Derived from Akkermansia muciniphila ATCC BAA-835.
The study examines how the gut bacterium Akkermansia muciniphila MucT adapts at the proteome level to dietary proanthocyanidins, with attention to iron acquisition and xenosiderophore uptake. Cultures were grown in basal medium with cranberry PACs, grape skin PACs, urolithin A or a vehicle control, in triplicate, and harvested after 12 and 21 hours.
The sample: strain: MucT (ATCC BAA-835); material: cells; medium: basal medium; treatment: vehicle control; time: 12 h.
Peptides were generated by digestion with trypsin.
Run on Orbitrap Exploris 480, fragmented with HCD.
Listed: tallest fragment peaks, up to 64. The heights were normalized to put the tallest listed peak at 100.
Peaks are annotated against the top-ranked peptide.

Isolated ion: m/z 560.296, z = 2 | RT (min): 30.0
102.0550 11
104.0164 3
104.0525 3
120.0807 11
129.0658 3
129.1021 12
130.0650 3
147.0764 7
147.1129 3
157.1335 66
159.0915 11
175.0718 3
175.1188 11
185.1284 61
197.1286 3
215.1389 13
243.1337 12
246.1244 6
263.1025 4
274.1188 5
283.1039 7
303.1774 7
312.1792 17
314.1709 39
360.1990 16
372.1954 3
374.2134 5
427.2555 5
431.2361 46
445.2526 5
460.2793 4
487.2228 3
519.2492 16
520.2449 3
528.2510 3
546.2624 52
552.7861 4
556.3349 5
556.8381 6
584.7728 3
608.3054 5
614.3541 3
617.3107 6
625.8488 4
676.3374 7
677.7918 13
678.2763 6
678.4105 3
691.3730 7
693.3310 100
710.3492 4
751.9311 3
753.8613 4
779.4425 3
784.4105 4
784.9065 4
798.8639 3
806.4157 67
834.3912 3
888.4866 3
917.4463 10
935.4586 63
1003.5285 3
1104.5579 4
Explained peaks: 102.0550 E immonium | 120.0807 F immonium | 129.0658 int. AG | 157.1335 a2 | 175.1188 y1 | 185.1284 b2 | 215.1389 int. LE-CO | 243.1337 int. LE | 263.1025 int. FD | 303.1774 y3 | 314.1709 b3 | 360.1990 y4 | 427.2555 b4 | 431.2361 y5 | 528.2510 y6-H2O | 546.2624 y6 | 693.3310 y7 | 806.4157 y8 | 917.4463 y9-H2O | 935.4586 y9
Call: ALELFDAGGAR (99%)
Formula: C49H78N14O16 | Share of listed intensity explained: 72% | Bond coverage: 8 of 10 | Source protein: GreA/GreB family elongation factor (Amuc_0531, B2UNZ9) | Position in protein: 298-308 | Neutral mass: 1118.577 Da | Residues the ladder does not order: A1-L2, G9-A10